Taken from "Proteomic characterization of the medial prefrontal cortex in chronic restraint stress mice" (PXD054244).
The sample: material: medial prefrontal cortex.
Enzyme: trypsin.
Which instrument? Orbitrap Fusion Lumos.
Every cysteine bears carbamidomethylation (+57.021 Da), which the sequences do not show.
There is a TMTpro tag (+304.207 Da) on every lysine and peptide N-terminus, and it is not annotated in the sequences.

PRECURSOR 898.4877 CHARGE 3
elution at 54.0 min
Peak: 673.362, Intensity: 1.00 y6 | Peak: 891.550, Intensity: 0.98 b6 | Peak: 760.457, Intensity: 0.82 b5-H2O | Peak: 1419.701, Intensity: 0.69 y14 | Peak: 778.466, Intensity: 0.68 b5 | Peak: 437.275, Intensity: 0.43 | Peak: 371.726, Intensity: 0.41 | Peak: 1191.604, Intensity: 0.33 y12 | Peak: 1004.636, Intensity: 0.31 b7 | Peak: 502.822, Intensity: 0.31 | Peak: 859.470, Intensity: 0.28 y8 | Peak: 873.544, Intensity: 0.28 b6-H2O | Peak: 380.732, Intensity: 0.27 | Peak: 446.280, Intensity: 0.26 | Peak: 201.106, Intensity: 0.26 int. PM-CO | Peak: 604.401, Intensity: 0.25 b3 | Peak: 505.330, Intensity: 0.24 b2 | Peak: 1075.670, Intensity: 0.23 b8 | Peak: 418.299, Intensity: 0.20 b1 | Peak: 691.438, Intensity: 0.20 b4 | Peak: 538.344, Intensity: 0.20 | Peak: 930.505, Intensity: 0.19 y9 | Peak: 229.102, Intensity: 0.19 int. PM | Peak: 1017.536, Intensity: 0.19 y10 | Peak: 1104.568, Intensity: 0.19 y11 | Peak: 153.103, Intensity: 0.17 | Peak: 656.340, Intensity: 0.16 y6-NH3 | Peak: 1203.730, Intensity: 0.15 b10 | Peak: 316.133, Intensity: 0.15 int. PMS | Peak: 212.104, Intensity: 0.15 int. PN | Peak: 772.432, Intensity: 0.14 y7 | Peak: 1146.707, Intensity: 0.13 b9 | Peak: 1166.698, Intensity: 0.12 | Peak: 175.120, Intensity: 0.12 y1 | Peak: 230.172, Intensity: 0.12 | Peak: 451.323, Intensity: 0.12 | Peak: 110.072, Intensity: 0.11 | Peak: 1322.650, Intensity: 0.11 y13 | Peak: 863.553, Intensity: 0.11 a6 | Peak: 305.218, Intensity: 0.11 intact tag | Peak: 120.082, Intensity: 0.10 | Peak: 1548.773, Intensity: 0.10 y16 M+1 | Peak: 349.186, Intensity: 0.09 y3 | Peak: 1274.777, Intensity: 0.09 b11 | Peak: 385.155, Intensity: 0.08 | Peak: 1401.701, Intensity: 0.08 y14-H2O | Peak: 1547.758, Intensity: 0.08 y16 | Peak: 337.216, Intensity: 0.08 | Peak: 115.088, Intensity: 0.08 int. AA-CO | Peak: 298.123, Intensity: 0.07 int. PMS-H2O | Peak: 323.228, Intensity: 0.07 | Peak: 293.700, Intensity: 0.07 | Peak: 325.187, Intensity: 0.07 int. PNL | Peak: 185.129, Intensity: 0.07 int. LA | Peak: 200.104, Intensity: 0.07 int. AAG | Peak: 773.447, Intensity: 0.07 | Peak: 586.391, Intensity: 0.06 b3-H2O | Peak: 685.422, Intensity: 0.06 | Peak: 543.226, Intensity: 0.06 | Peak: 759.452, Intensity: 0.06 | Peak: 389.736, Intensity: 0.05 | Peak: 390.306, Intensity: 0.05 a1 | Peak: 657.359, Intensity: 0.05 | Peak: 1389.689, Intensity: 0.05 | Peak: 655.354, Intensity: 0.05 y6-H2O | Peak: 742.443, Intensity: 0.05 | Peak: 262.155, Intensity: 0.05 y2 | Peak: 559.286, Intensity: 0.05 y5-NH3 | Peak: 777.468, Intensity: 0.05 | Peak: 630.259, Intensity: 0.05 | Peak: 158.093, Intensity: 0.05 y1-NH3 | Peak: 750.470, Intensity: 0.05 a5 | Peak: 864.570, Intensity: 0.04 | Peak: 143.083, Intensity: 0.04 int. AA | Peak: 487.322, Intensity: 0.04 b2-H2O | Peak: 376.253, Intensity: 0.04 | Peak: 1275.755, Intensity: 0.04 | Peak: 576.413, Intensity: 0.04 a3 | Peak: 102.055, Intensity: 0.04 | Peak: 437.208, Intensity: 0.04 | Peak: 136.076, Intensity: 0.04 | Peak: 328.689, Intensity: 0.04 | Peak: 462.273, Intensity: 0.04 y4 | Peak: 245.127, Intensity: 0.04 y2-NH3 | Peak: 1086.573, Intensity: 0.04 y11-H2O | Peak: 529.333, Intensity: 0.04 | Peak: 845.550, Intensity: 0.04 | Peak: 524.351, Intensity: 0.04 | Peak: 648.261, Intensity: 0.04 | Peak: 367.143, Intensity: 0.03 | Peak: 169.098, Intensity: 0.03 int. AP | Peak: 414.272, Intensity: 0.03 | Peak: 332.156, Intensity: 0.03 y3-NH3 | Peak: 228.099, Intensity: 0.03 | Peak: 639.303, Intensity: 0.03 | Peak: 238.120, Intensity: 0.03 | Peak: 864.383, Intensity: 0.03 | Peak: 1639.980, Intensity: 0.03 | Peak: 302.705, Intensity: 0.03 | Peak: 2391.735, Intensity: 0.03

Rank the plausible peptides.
{"LSVSSLLAAGAPMSSSASVPNLSSR": "high, 99%"}

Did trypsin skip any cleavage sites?
No.